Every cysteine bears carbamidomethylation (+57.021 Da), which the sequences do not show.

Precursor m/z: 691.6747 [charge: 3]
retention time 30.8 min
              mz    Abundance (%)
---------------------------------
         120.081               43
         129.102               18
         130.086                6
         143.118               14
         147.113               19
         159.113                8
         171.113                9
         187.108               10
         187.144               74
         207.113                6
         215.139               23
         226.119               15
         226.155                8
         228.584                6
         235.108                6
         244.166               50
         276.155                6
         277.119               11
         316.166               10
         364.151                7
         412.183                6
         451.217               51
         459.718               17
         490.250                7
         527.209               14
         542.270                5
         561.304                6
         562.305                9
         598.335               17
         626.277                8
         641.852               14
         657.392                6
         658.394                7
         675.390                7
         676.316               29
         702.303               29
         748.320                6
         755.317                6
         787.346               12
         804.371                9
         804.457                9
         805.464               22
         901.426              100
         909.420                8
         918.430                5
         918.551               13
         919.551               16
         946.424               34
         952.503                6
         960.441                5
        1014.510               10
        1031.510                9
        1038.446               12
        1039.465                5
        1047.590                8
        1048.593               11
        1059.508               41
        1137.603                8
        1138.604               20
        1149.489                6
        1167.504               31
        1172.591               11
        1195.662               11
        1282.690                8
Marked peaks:
901.43	y8+
451.22	y8++
120.08	imm. F
1059.51	b9+
946.42	b8+
702.30	b6+
676.32	y6+
147.11	y1+
129.10	y1-H2O+
226.12	internal-PQ
143.12	a2+
527.21	internal-PQGED
787.35	y7-NH3+
1172.59	b10+
1014.51	y9+
1031.51	a9+
171.11	b2+
804.37	y7+
626.28	internal-PQGEDV
490.25	y4+
207.11	internal-FS-CO
130.09	y1-NH3+
412.18	internal-PQGE
235.11	internal-FS
276.16	y2+
918.43	a8+
542.27	b5+
Proposed peptide: AVFSHCPFLLPQGEDVEK
Chance of being right: 0.99
PTMs: only the fixed ones
Molecular formula: C94H141N23O28S
Precursor mass error: -0.7 ppm
Explained intensity: 51%
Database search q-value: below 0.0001
Protein: m7GpppN-mRNA hydrolase (DCP2, Q8IU60)
Protein positions: 68-85

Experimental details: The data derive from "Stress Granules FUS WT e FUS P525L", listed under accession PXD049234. Species sampled: Homo sapiens. Experimental condition: material: stress granule immunoprecipitate; genotype: FUS P525L; treatment: anti-GFP pull-down (GFP-G3BP1); stress: sodium arsenite 0.5 mM. Digest: trypsin. The measurements used Orbitrap Exploris 480 as the mass spectrometer and HCD for fragmentation.